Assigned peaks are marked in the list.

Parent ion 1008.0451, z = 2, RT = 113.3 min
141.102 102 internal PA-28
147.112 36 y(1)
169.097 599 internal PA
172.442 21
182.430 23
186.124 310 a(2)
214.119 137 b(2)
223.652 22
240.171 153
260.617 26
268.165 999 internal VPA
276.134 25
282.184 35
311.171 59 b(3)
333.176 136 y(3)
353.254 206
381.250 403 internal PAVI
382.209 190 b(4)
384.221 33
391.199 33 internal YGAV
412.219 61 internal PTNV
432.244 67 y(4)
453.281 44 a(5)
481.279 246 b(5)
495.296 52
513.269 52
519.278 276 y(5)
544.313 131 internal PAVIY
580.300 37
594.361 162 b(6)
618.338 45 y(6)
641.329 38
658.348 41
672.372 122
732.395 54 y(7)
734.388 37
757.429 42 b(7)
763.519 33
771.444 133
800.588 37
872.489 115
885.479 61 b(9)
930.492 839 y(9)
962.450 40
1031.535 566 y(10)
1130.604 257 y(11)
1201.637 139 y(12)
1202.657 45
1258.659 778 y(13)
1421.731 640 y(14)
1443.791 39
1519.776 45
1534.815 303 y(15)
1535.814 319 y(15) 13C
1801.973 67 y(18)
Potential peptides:
1. NVPAVIYGAVTPTNVSVGEK | 0.99
Modified residues: none
Molecular formula: C90H147N23O29
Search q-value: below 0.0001
Organism: Bdellovibrio bacteriovorus
Neutral mass: 2014.076 Da
Stretches of unproven order: N1-V2, P12-T13, G18-E19

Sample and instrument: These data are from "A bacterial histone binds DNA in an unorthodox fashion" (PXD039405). Experimental condition: organism: Bdellovibrio bacteriovorus; material: cells; extract: whole cell extract; method: Q Exactive, HCD, 120 min gradient. Proteins were digested with trypsin. Which fragmentation method? HCD.